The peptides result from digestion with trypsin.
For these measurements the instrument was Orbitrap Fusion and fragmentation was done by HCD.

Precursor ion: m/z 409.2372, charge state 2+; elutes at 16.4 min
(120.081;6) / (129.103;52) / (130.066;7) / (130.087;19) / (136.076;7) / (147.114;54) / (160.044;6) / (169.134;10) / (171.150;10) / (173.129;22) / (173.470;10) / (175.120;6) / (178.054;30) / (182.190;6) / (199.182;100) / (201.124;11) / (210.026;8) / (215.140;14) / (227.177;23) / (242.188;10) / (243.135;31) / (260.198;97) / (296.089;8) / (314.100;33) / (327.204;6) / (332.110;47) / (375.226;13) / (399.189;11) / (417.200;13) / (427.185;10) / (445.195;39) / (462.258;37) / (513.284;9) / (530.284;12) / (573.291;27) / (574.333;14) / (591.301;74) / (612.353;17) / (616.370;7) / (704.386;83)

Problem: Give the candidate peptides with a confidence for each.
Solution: ILESDIK (0.99)

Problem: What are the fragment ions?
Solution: 129.103: y1-18; 130.087: y1-17; 147.114: y1; 199.182: a2; 215.140: int. LE-28; 227.177: b2; 242.188: y2-18; 243.135: int. LE; 260.198: y2; 314.100: int. ESD-18; 332.110: int. ESD; 375.226: y3; 445.195: int. LESD; 462.258: y4; 573.291: y5-18; 591.301: y5; 704.386: y6

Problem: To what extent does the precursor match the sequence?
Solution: Since the calculated m/z is 409.2369, the error works out to +0.7 ppm.

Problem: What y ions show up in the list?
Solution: y1, y2, y3, y4, y5 and y6.

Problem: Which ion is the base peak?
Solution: The peak at m/z 199.182 comes from a2, that is, the first 2 residues (IL), charge 1+, minus CO.

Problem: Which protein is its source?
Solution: Carbon monoxide dehydrogenase accessory protein CooC (cooC, A0A2C9CE12, Kuenenia stuttgartiensis), residues 222 to 228.